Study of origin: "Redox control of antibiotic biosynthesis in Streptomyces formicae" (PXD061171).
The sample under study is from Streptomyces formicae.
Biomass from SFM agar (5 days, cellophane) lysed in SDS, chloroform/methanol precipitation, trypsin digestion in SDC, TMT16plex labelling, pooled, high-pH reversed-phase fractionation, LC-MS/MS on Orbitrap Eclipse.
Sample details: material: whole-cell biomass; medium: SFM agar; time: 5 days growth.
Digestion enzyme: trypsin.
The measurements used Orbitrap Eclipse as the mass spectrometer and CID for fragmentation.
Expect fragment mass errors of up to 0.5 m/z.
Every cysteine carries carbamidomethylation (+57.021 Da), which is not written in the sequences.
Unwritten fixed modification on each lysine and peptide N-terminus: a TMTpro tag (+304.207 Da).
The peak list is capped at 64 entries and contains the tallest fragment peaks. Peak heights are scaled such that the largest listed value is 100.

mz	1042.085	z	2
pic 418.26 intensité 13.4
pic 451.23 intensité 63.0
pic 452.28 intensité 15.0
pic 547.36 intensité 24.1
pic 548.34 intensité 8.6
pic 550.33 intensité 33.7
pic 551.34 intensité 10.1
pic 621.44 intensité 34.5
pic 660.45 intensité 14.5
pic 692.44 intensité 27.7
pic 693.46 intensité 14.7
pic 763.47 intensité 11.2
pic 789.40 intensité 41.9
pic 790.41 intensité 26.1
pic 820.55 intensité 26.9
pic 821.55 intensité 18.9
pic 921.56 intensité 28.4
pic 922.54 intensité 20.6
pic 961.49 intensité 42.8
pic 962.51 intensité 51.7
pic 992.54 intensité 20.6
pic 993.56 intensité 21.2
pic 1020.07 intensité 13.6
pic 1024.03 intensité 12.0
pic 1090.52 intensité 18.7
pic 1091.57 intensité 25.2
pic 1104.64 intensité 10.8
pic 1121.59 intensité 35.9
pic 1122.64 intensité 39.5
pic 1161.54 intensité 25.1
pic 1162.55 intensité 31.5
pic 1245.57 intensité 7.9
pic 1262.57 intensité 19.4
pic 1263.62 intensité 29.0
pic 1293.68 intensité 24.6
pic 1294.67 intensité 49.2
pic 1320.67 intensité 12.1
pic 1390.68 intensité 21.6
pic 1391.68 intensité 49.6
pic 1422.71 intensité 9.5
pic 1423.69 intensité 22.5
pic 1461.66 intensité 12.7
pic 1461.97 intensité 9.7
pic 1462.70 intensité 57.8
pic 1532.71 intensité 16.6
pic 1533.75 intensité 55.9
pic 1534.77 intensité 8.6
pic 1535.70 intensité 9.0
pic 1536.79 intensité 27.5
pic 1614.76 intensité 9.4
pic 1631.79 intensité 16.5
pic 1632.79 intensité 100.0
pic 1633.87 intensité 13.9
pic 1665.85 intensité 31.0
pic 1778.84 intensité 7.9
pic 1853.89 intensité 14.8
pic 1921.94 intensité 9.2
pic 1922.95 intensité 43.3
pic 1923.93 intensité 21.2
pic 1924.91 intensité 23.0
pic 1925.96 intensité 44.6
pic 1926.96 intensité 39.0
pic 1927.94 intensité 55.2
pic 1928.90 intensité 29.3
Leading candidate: LELEGDEATGAAAVK via the M+1 peak (confidence 0.90); or M(ox)VAGQEVSAWRPK (confidence 0.05)
The evidence is split between these peptides.
PTMs: only the fixed ones
Chemical formula: C78[13C]14H154N18[15N]4O31
Matched intensity: 42%
Bond coverage: 13 of 14
Residues whose order the peaks leave open: G5-D6
Assignments (top candidate): 418.26 [b1]; 451.23 [y1]; 452.28 [y1 iso1]; 547.36 [b2]; 548.34 [b2 iso1]; 550.33 [y2]; 551.34 [y2 iso1]; 621.44 [y3]; 660.45 [b3]; 692.44 [y4]; 693.46 [y4 iso1]; 763.47 [y5]; 789.40 [b4]; 790.41 [b4 iso1]; 820.55 [y6]; 921.56 [y7]; 922.54 [y7 iso1]; 961.49 [b6]; 992.54 [y8]; 1090.52 [b7]; 1104.64 [y9-NH3]; 1121.59 [y9]; 1161.54 [b8]; 1245.57 [b9-NH3]; 1262.57 [b9]; 1293.68 [y11]; 1390.68 [b11]; 1422.71 [y12]; 1461.66 [b12]; 1532.71 [b13]; 1535.70 [y13]; 1631.79 [b14]